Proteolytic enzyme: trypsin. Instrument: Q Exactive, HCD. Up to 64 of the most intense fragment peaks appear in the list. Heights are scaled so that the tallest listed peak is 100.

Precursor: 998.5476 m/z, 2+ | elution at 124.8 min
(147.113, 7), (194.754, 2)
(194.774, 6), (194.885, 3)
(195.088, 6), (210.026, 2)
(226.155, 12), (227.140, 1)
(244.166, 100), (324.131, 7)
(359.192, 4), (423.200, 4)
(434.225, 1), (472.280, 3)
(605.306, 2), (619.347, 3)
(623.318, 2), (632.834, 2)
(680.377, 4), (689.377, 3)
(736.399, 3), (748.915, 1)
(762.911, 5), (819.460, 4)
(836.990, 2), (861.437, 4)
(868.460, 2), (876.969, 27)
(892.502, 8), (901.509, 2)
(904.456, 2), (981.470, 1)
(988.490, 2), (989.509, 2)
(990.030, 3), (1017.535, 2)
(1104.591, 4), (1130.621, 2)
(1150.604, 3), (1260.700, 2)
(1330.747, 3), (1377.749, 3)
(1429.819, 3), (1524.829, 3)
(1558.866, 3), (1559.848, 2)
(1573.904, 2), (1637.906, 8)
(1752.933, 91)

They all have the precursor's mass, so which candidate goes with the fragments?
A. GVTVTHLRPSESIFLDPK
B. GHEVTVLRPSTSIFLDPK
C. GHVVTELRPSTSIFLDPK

Answer: B, GHEVTVLRPSTSIFLDPK.

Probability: 99%
Peak labels:
147.11: y1
195.09: b2
226.16: y2-H2O
227.14: y2-NH3
244.17: y2
324.13: b3
359.19: y3
423.20: b4
472.28: y4
605.31: b6-H2O
619.35: y5
623.32: b6
632.83: b12^2
680.38: b13-H2O^2
689.38: b13^2
736.40: b7
762.91: b14^2
819.46: y7
836.99: y15^2
868.46: b16-NH3^2
876.97: b16^2
892.50: b8
901.51: y16^2
990.03: precursor-NH3^2
1104.59: y10
1260.70: y11
1377.75: b13
1524.83: b14
1573.90: y14
1637.91: b15
1752.93: b16